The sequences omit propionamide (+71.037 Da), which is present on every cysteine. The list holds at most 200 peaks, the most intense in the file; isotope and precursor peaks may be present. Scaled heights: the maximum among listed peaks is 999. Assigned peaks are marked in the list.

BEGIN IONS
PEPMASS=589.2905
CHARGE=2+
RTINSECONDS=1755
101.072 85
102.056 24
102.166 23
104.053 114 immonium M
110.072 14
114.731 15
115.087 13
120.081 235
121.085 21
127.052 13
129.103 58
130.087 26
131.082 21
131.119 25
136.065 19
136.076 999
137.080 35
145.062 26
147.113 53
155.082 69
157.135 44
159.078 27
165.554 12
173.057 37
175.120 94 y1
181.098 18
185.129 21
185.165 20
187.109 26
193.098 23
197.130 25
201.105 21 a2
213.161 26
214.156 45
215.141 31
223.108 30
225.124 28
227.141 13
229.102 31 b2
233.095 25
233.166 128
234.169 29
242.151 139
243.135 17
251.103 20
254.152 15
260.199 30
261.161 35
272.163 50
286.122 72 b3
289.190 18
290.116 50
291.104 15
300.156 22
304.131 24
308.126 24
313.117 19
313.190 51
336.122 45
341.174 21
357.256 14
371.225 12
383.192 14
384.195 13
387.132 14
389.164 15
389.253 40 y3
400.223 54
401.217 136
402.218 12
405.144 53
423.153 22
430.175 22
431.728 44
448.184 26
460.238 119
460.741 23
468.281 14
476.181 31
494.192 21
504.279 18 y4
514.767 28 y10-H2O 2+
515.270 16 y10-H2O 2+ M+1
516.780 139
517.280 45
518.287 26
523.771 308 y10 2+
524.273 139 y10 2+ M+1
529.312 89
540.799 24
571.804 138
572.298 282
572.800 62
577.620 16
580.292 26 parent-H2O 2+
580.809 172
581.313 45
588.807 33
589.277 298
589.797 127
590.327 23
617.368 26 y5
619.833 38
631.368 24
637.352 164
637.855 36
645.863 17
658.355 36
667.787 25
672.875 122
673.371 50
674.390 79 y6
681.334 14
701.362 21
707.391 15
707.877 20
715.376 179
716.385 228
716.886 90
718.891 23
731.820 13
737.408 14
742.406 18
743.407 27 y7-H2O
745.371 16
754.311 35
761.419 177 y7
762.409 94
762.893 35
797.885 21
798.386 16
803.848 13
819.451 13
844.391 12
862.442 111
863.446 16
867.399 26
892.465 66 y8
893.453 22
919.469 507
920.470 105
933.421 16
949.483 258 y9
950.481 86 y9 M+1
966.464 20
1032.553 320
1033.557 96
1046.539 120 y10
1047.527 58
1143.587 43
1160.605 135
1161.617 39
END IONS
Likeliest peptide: MPGMSGLDTLR
Est. probability: 99%
Could also be: none
Mods: none
Precursor error: +2.8 ppm
Intensity explained: 18%
Residues whose order the peaks leave open: T9-L10
Probably mixed in: DGYSAIQLGFGEKPER (3+), giving b2 173.057, b3 336.122, y3 401.217, b4 423.153, b5 494.192, y4 529.312, y5 658.355, y6 715.376, y7 862.442, y8 919.469, y9 1032.553, y10 1160.605

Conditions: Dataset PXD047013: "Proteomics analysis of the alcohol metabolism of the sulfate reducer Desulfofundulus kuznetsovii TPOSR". The biological source of the sample is Desulfofundulus sp. TPOSR. The sample: strain: TPOSR (DSM 110707); genome: GCF_011393055.1; material: cells; treatment: lactate (20 mM) as electron donor; time: mid-exponential phase. The digesting enzyme was trypsin. Peptides were fragmented with HCD and the spectra were recorded on Orbitrap Exploris 480.